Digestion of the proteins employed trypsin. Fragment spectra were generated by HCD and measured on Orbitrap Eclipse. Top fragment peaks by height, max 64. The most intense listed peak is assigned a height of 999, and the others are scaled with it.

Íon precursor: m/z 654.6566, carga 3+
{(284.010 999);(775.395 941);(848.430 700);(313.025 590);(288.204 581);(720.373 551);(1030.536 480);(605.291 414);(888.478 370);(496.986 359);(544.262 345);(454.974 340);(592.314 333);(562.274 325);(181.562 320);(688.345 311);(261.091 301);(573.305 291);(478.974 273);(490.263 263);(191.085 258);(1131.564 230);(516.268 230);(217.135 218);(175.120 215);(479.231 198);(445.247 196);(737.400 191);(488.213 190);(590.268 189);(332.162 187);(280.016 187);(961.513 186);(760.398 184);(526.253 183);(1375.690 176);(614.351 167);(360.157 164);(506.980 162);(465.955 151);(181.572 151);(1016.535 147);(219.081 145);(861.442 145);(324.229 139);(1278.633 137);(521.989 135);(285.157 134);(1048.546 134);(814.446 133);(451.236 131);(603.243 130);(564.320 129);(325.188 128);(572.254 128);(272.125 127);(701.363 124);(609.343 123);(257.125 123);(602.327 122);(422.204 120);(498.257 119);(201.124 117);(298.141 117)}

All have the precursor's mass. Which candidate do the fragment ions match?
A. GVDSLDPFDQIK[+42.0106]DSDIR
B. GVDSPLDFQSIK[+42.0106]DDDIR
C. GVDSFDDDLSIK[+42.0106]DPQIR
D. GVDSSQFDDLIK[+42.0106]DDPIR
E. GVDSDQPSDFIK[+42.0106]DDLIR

Candidate A.

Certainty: high, 99%
Matched peaks: y1 at 175.120, b3 at 272.125, y2 at 288.204, internal DPF at 360.157, internal PFDQ at 488.213, y4 at 490.263, y5 at 605.291, y11^2+ at 688.345, y6 at 775.395, y7 at 888.478, y8 at 1016.535, y9 at 1131.564, y10 at 1278.633, y11 at 1375.690